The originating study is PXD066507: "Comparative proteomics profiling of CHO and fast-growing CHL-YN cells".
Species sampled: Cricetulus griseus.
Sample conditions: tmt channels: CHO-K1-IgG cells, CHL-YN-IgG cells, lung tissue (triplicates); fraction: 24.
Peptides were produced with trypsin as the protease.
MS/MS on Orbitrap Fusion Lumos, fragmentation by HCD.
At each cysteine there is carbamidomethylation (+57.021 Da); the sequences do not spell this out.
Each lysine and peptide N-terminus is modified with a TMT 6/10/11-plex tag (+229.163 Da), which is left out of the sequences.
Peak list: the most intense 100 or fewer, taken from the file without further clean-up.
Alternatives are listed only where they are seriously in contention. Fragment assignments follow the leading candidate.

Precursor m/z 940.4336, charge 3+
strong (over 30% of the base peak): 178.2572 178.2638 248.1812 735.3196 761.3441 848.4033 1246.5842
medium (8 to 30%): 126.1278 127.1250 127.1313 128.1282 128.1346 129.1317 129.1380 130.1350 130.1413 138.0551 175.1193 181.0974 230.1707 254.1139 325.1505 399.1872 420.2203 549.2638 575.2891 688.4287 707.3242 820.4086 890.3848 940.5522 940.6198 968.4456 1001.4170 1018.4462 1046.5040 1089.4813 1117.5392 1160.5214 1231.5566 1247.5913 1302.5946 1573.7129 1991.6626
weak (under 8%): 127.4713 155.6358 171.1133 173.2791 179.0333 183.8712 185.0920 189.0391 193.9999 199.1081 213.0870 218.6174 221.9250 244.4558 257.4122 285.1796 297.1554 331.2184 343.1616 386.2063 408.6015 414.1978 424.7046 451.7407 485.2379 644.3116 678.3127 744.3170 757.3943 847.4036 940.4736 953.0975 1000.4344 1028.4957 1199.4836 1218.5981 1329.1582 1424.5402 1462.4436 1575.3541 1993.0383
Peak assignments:
ion	m/z
reporter ion	126.1278
reporter ion	127.1250
reporter ion	127.1313
reporter ion	128.1282
reporter ion	128.1346
reporter ion	129.1317
reporter ion	129.1380
reporter ion	130.1350
reporter ion	130.1413
int. PT-CO	171.1133
y1	175.1193
int. PT-H2O	181.0974
int. PS	185.0920
int. PT	199.1081
int. PD	213.0870
cleaved tag	230.1707
b1	331.2184
int. PSSA	343.1616
int. PTAE	399.1872
int. PSSAA	414.1978
y4	420.2203
int. PSSAAA	485.2379
y5	549.2638
b3	575.2891
a4	707.3242
b4	735.3196
y7-NH3	744.3170
y7	761.3441
a5	820.4086
b5	848.4033
y8	890.3848
y9-H2O	1000.4344
y9-NH3	1001.4170
y9	1018.4462
b7-H2O	1028.4957
b7	1046.5040
y10	1089.4813
b8	1117.5392
y11	1160.5214
y12	1231.5566
b9	1246.5842
b9 isotope	1247.5913
y13	1302.5946
y16	1573.7129
Shortlist: {"TEDCLPTAEPSSAAAAQEPDESSAR": "high, 99%"}
Modifications: only the fixed ones; Theoretical neutral mass: 2818.2766 Da; Error: +0.8 ppm; Matched intensity: 68%; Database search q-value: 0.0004; Neutral mass: 2818.279 Da; Order taken from the database: E2-D3, P6-T7, P10-S12, P19-D20, S22-A24